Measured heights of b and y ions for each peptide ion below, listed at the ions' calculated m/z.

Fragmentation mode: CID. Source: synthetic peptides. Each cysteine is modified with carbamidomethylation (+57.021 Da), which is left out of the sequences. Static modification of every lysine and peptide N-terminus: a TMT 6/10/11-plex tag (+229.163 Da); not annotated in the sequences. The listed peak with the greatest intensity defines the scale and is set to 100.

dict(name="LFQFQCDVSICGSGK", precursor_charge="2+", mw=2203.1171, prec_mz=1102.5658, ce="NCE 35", MZ=[1168.566, 1036.566, 937.497, 737.381, 1586.750, 1267.634, 1311.623, 1439.682, 893.508, 618.381, 765.450, 1053.539, 1861.877, 850.465, 1354.666, 1151.593, 376.276, 490.323, 577.351, 1627.781, 1714.809, 1467.750, 720.345, 343.254, 1828.856, 433.297, 520.329, 1771.834, 857.908, 1684.802, 931.442, 793.879], int=[100, 83, 74, 54, 37, 35, 35, 28, 27, 26, 21, 21, 21, 20, 20, 19, 18, 18, 17, 15, 15, 13, 10, 9, 8, 7, 6, 5, 4, 4, 3, 1], ann=["b7", "y8", "y7", "y5", "y12", "b8", "y10", "y11", "b5", "b3", "b4", "b6", "y14", "y6", "b9", "y9", "y1", "b2", "y4", "b11", "y13", "b10", "y11 2+", "b1", "b14", "y2", "y3", "b13", "y13 2+", "b12", "y14 2+", "y12 2+"])

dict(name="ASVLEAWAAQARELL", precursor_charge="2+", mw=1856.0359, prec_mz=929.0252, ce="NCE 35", MZ=[863.478, 1128.625, 806.936, 871.500, 729.434, 800.472, 1057.588, 1370.743, 742.415, 1257.659, 685.875, 487.308, 600.392, 986.551, 388.239, 778.925, 1256.684, 735.409, 1556.843, 601.367, 1469.811, 301.207, 530.330, 1327.721, 629.333], int=[100, 43, 36, 33, 30, 30, 30, 23, 21, 21, 19, 18, 14, 14, 10, 9, 8, 7, 7, 6, 4, 3, 3, 3, 2], ann=["b14 2+", "b9", "b13 2+", "y8", "b5", "b6", "b8", "y12", "b12 2+", "y11", "y12 2+", "b3", "b4", "b7", "b2", "y14 2+", "b10", "y13 2+", "y14", "y5", "y13", "b1", "y4", "b11", "y11 2+"])

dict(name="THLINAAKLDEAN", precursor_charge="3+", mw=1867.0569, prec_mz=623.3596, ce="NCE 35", MZ=[710.956, 654.414, 404.748, 440.266, 769.430, 868.509, 768.469, 475.785, 581.361, 468.277, 694.445, 832.990, 347.726, 561.251, 918.509, 291.184, 989.547, 587.817, 1174.627, 448.167, 530.795, 644.359, 808.488, 1060.584, 204.098, 333.140, 700.901, 879.525], int=[100, 75, 58, 50, 50, 47, 40, 33, 33, 30, 28, 28, 25, 18, 18, 15, 15, 10, 10, 8, 5, 5, 5, 5, 3, 3, 3, 3], ann=["b9 2+", "b8 2+", "b5 2+", "b6 2+", "y12 2+", "b12 2+", "b10 2+", "b7 2+", "b3", "b2", "b4", "b11 2+", "b4 2+", "y5", "y6", "b3 2+", "y7", "y9 2+", "y9", "y4", "y8 2+", "y10 2+", "b5", "y8", "y2", "y3", "y11 2+", "b6"])

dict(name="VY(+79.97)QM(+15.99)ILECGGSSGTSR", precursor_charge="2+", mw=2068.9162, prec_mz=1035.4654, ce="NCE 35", MZ=[960.446, 868.358, 997.400, 1202.573, 1110.484, 1073.530, 708.327, 1223.568, 700.327, 847.362, 329.239, 651.306, 594.284, 572.268, 1362.604, 420.220, 507.252, 1741.692, 1419.625, 1370.604, 1476.647, 1498.662, 871.350, 363.199, 685.806, 1563.679, 1650.711, 1895.812, 354.667, 499.204, 612.288], int=[100, 92, 60, 58, 55, 31, 30, 24, 20, 17, 14, 14, 13, 12, 12, 11, 11, 10, 9, 6, 5, 5, 3, 2, 2, 2, 2, 2, 1, 1, 1], ann=["b5", "y9", "y10", "b7", "y11", "b6", "y8", "y12", "b3", "b4", "b1", "y7", "y6", "b2", "b8", "y4", "y5", "y15", "b9", "y13", "b10", "y14", "y15 2+", "y3", "y13 2+", "b11", "b12", "b15", "y8 2+", "y10 2+", "y12 2+"])

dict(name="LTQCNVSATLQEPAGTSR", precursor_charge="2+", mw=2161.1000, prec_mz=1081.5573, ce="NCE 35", MZ=[588.310, 1217.612, 1574.805, 1059.543, 945.503, 846.434, 1032.535, 1445.762, 1204.619, 1819.860, 958.495, 1317.703, 1130.580, 1103.572, 1316.680, 1430.723, 845.411, 717.353, 1590.754, 572.361, 732.391, 343.254, 1718.813, 444.302, 420.220, 1987.996, 1742.894, 491.257, 363.199, 530.275, 1671.857, 1799.916, 1900.964], int=[100, 74, 68, 63, 54, 51, 33, 30, 27, 27, 26, 25, 23, 21, 21, 21, 20, 19, 19, 15, 11, 10, 10, 9, 4, 4, 3, 2, 1, 1, 1, 1, 1], ann=["y6", "y12", "b12", "y10", "b6", "b5", "b7", "b11", "b9", "y17", "y9", "b10", "y11", "b8", "y13", "y14", "y8", "y7", "y15", "b3", "b4", "b1", "y16", "b2", "y4", "b17", "b14", "y5", "y3", "y10 2+", "b13", "b15", "b16"])